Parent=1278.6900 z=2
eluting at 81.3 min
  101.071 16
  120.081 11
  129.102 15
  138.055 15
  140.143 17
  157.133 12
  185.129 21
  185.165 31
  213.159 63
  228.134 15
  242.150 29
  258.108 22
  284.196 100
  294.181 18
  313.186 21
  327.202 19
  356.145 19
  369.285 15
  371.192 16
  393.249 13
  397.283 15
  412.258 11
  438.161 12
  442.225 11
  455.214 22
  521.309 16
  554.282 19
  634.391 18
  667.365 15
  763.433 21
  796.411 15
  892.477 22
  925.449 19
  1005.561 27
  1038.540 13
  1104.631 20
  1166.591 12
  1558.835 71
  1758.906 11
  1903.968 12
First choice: VIALQEGSAEPEEVVLEELQVFK
Confidence: high
Elemental formula: C115H186N26O39 | Monoisotopic mass: 2555.3371 Da | Precursor error: +11.1 ppm | Order taken from the database: V1-I2, Q5-S8, A9-E10, P11-V14, F22-K23
Fragment ions: 284.196: b3+, 1558.835: y13+, 213.159: b2+, 185.165: a2+, 242.150: int. LQ, 1005.561: y8+, 892.477: y7+, 258.108: int. QE, 455.214: int. PEEV, 763.433: y6+, 313.186: int. ALQ, 185.129: int. IA, 1104.631: y9+, 554.282: int. PEEVV, 356.145: int. EPE, 634.391: y5+, 294.181: y2+, 521.309: y4+, 101.071: immonium Q, 371.192: int. LQE, 228.134: int. QV, 369.285: a4+, 667.365: int. PEEVVL, 397.283: b4+, 129.102: y1-H2O+, 393.249: y3+, 157.133: int. IA-CO, 1758.906: y15+, 120.081: immonium F

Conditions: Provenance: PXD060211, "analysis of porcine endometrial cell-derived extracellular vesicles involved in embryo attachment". The sample was sourced from Sus scrofa domesticus. The study asks how hormone treatment of primary porcine endometrial cells changes the protein cargo of their secreted extracellular vesicles and their effect on embryo attachment. Vesicles from untreated cells and from cells treated with diestrus-like estradiol plus progesterone were compared by proteomics, with three biological replicates per group. Conditions of this sample: strain: primary endometrial cells; material: extracellular vesicles from cell culture medium; medium: DMEM without fetal bovine serum. Protease: trypsin. Run on Q Exactive.